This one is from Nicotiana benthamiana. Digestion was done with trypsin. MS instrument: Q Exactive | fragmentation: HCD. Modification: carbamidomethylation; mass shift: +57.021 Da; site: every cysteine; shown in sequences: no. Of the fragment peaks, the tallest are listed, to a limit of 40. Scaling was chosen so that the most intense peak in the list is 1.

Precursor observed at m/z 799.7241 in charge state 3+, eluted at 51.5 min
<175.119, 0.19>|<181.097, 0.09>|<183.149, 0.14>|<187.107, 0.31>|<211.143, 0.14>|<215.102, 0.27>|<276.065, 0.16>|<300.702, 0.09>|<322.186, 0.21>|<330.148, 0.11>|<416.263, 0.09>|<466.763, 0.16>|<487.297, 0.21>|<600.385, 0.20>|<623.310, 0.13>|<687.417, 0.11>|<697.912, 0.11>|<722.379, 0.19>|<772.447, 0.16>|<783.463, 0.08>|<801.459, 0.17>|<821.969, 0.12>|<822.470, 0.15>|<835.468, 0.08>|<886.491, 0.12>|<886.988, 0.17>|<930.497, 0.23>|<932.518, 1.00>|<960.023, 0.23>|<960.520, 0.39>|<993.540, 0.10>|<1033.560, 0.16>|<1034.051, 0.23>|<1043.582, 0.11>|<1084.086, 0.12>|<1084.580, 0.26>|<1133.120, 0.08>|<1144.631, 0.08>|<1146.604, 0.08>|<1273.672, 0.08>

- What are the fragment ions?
  y1 175.119
y3 416.263
y4 487.297
y5 600.385
y6 687.417
y7 801.459
y8 930.497
y9 1043.582
y10 1144.631
y11 1273.672
b2 215.102
a2 187.107

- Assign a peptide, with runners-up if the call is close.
  1. DVLDGSSVGFM[Oxidation]ETLENSLAQLR, near certain

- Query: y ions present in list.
  y1, y3, y4, y5, y6, y7, y8, y9, y10 and y11.

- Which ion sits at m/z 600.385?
  That's y5 at m/z 600.385, in other words the last 5 residues (LAQLR), charge 1+.